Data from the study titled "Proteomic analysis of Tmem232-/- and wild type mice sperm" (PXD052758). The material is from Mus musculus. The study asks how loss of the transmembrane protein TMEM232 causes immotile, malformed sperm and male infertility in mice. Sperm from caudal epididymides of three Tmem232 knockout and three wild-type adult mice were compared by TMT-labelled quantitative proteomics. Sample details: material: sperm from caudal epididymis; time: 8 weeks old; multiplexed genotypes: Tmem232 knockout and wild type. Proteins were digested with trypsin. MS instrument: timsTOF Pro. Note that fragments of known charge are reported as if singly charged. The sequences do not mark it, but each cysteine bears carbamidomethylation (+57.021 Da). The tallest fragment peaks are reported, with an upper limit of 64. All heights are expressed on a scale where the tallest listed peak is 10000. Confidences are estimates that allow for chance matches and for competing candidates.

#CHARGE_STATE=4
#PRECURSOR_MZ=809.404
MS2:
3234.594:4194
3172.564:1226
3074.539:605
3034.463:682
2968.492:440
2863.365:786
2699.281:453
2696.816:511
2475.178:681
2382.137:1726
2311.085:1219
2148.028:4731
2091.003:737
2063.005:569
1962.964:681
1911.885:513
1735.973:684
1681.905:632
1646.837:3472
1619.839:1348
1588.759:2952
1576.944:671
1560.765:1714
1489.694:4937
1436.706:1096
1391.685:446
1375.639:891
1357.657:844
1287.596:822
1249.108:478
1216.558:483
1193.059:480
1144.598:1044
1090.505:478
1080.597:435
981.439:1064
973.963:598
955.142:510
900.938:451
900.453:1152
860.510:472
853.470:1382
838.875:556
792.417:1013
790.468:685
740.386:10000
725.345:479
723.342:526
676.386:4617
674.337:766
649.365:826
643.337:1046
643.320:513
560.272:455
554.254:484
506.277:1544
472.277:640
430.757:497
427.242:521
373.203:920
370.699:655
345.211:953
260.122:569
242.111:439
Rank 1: TTGIVLDSGDGVTHNVPIYEGYALPHAIM[Oxidation]R, carrying a sodium ion in place of a proton (+21.982 Da) at an undetermined site
Confidence: 0.90
Observed mass: 3233.587 Da
Fragment assignments: 740.386 = y(6)+, 1489.694 = b(15)+, 2148.028 = b(21)+, 676.386 = y(6)-CH4SO+, 3234.594 = p+, 1646.837 = y(14)+, 1588.759 = b(16)+, 2382.137 = b(23)+, 1560.765 = a(16)+, 506.277 = y(4)+, 853.470 = y(7)+, 2311.085 = b(22)+, 1436.706 = y(12)+, 981.439 = b(10)+, 643.337 = y(5)+, 1144.598 = y(10)+, 345.211 = a(4)+, 373.203 = b(4)+, 1375.639 = b(14)+, 1357.657 = b(14)-H2O+, 2091.003 = b(20)+, 370.699 = y(6)++, 472.277 = b(5)+, 1681.905 = y(15)-CH4SO+, 2063.005 = a(20)+, 260.122 = b(3)+, 427.242 = y(7)++, 860.510 = y(8)-CH4SO+, 560.272 = PIYEG internal, 1391.685 = b(27)-H2O++, 2968.492 = y(28)-CH4SO+, 242.111 = b(3)-H2O+, 1080.597 = y(10)-CH4SO+